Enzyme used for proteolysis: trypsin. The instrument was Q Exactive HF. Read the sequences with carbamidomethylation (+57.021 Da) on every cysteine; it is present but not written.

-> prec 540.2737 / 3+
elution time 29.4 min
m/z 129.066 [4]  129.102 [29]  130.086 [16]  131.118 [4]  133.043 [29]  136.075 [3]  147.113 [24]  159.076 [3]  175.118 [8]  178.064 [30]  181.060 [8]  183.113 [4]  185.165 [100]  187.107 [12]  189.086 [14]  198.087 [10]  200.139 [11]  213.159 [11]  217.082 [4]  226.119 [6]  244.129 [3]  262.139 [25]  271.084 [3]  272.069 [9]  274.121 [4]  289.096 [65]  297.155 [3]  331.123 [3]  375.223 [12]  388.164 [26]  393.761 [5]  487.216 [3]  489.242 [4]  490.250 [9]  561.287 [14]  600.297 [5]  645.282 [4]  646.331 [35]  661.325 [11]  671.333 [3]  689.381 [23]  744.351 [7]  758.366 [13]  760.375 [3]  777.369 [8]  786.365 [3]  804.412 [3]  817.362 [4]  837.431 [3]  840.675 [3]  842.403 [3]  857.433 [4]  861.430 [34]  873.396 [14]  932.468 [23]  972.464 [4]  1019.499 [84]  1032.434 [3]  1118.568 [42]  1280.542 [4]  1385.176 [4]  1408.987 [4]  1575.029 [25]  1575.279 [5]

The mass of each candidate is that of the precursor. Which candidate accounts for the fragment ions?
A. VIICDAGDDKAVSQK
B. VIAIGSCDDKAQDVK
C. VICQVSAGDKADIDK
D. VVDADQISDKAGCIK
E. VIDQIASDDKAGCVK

C, sequence VICQVSAGDKADIDK. Matched b and y ions per candidate: 3 for A, 3 for B, 13 for C, 3 for D and 4 for E.

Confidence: 0.99
Peak identities: 129.066: AG internal, 129.102: y1-H2O, 130.086: y1-NH3, 133.043: immonium C(cam), 147.113: y1, 159.076: SA internal, 185.165: a2, 187.107: VS internal, 200.139: KA internal, 213.159: b2, 244.129: y2-H2O, 262.139: y2, 274.121: IC internal, 289.096: CQ internal, 331.123: SAGD internal, 375.223: y3, 388.164: CQV internal, 490.250: y4, 561.287: y5, 689.381: y6, 760.375: y14++, 804.412: y7, 861.430: y8, 932.468: y9, 1019.499: y10, 1118.568: y11